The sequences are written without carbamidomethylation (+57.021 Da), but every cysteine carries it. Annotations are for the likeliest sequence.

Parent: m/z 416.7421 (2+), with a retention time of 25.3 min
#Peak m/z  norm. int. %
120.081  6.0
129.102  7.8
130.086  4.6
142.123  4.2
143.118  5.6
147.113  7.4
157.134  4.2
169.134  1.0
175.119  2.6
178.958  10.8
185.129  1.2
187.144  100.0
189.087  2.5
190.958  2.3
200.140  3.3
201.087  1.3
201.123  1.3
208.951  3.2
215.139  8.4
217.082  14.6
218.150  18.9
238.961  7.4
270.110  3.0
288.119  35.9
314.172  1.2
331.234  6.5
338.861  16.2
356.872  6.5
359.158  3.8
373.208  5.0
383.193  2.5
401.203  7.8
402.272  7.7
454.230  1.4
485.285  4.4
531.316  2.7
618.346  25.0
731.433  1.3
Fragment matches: 129.10: y1-H2O, 130.09: y1-NH3, 147.11: y1, 157.13: int. AI-CO, 185.13: int. AI, 187.14: a2, 189.09: int. SE-CO, 200.14: y2-H2O, 201.09: int. EA, 201.12: y2-NH3, 215.14: b2, 217.08: int. SE, 218.15: y2, 270.11: int. SEA-H2O, 288.12: int. SEA, 314.17: int. EAI, 331.23: y3, 401.20: int. LSEA, 402.27: y4, 531.32: y5, 618.35: y6, 731.43: y7
Call: TLSEAIAK
ID confidence: near certain
Molecular formula: C36H65N9O13
Monoisotopic mass: 831.4702 Da
Share of listed intensity explained: 76%
Bonds covered: 7 of 7
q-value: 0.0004
Precursor neutral mass: 831.470 Da
Order not fixed by the main ion series: none

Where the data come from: Species sampled: Arabidopsis thaliana. 10-day liquid-grown seedlings; microsomal fraction, GFP-Trap agarose immunoprecipitation, on-bead trypsin digestion, C18 desalting; LC-MS/MS on Q Exactive HF. The sample: material: seedlings; time: 10 days growth; medium: liquid half-strength Murashige and Skoog with 1% sucrose; extract: microsomal fraction, anti-GFP immunoprecipitation. The protease used was trypsin. These are HCD spectra acquired on Q Exactive HF.